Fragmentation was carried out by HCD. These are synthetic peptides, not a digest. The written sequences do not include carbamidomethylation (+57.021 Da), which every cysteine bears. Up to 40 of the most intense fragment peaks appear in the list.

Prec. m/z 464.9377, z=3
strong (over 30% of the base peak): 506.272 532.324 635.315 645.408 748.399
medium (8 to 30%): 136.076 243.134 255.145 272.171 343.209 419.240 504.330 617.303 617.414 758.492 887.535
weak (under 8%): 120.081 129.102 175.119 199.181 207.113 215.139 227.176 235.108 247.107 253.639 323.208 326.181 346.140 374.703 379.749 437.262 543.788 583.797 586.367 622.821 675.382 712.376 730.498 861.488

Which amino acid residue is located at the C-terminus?
The residue is arginine (R).

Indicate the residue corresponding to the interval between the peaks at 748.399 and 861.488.
The gap is 113.089, which matches leucine or isoleucine (L/I), residue mass 113.084.

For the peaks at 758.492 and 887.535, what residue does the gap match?
The gap is 129.043, which matches glutamate (E), residue mass 129.043.

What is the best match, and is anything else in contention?
RVYLILEYAPR
Posterior probability: 99%

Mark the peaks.
175.119	y1
272.171	y2
343.209	y3
506.272	y4
253.639	y4++
635.315	y5
748.399	y6
374.703	y6++
861.488	y7
419.240	b3
532.324	b4
645.408	b5
323.208	b5++
758.492	b6
379.749	b6++
887.535	b7
255.145	y2-NH3
326.181	y3-NH3
617.303	y5-H2O
120.081	b2-NH3++
504.330	a4
617.414	a5
730.498	a6
199.181	LI-CO internal
207.113	YA-CO internal
215.139	LE-CO internal
227.176	LI internal
235.108	YA internal
243.134	LE internal
136.076	immonium Y

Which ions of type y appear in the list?
y1, y2, y3, y4, y5, y6 and y7.

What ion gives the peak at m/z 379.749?
Ion: b6++. m/z: 379.749. Corresponds to the first 6 residues (RVYLIL), charge 2+.